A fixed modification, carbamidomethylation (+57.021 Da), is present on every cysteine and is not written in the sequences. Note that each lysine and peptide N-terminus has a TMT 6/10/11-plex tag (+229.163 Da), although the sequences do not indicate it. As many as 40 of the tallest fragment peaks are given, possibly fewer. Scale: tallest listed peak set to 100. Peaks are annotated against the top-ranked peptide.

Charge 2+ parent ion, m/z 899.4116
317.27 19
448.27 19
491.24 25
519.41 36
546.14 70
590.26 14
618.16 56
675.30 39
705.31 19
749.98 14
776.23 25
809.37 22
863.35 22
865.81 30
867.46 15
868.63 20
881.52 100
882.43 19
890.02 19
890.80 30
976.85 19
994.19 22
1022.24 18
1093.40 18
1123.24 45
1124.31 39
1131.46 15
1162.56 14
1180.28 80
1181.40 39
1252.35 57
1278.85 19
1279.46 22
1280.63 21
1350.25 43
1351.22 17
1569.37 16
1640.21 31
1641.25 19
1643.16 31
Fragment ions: 546.14 (y5), 675.30 (y6), 1022.24 (y9), 1093.40 (y10), 1180.28 (y11), 1279.46 (y12), 1350.25 (y13), 317.27 (b1), 448.27 (b2), 618.16 (b4), 705.31 (b5), 776.23 (b6), 863.35 (b7), 994.19 (b8), 1123.24 (b9), 1252.35 (b10), 491.24 (a3), 590.26 (a4), 890.02 (parent-H2O 2+), 1124.31 (b9 isotope), 1181.40 (y11 isotope), 1280.63 (y12 isotope), 1351.22 (y13 isotope)
Sequence: SMAVSASMEEGGCPR 0.99
Mods: only the fixed ones
Matched intensity: 62%
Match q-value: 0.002
Source protein: Capping protein inhibiting regulator of actin like (Cracdl, E9Q3M9)
Peptide ends: one end was not made by the enzyme
Stretches of unproven order: G11-R15

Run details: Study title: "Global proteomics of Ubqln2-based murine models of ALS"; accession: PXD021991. Species in the dataset: Homo sapiens and Mus musculus. Digestion: trypsin. The fragmentation method was CID. Fragment tolerance: 0.5 m/z.